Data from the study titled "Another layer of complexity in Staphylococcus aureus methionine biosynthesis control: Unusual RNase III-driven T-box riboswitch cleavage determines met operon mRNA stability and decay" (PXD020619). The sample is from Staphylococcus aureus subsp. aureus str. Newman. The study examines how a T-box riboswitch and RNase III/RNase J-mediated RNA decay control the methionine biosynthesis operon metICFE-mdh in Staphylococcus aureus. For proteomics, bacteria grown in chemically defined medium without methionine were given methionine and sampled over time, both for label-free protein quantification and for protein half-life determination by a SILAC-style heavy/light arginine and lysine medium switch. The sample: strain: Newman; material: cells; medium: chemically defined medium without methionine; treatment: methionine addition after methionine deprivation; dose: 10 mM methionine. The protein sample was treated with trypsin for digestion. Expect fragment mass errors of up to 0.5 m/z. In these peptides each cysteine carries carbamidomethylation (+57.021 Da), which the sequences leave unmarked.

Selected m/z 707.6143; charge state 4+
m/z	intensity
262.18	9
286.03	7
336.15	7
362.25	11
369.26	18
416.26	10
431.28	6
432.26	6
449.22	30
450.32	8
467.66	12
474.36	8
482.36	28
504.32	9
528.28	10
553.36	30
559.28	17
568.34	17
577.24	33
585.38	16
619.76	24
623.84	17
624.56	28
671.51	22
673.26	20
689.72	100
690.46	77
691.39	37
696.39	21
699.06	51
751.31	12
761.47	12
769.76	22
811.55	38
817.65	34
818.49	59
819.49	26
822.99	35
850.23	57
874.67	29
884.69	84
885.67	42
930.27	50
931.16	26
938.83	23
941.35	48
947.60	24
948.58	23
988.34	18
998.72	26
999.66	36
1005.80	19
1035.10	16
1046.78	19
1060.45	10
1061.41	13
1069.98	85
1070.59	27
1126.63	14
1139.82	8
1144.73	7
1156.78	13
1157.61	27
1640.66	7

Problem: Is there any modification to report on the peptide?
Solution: None.

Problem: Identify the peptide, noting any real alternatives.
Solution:
1) FNIEFTTVDTTKLEQIEGAIQSNTK (prob. 0.99)

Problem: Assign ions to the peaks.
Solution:
1069.98	b19^2
884.69	b15^2
690.46	y6
818.49	y8
941.35	b16^2
811.55	b14-H2O^2
691.39	y6 iso1
577.24	y5
449.22	y4
819.49	y8 iso1
947.60	y9
938.83	y17^2
1005.80	b17^2
988.34	y18^2
559.28	y5-H2O
761.47	y7
362.25	y3
1060.45	y10
262.18	b2
504.32	b4
450.32	y4 iso1
474.36	y9^2
431.28	y4-H2O

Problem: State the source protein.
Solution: cysteine-S-conjugate beta-lyase (NWMN_0350, A0A0H3K6W7), residues 113 to 137.